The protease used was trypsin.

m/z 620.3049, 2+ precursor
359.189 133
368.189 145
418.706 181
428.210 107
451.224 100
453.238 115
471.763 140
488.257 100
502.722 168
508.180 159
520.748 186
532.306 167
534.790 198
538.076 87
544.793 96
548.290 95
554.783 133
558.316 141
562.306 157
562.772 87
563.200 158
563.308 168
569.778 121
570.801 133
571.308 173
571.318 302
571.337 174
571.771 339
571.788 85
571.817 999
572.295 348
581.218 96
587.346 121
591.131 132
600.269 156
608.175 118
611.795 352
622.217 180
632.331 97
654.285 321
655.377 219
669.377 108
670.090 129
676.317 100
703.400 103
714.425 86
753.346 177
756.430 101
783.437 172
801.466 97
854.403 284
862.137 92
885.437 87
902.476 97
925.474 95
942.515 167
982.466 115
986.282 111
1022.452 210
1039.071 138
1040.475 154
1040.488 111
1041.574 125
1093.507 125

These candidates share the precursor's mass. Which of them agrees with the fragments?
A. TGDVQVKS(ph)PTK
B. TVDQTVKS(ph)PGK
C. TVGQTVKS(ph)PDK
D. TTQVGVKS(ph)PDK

Chosen: C (TVGQTVKS(ph)PDK).

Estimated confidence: firm, 99%
Ion assignments: y3 = 359.19 | b4-H2O = 368.19 | y7-H2O 2+ = 418.71 | y4-H3PO4 = 428.21 | y4-H2O = 508.18 | y10 2+ = 569.78 | precursor-H3PO4 2+ = 571.32 | precursor-NH3 2+ = 611.80 | y5 = 654.29 | y6-H3PO4 = 655.38 | b7 = 714.43 | y6 = 753.35 | y7-H3PO4 = 756.43 | b8-H3PO4 = 783.44 | y7 = 854.40 | y8 = 982.47 | y9-NH3 = 1022.45 | b10 = 1093.51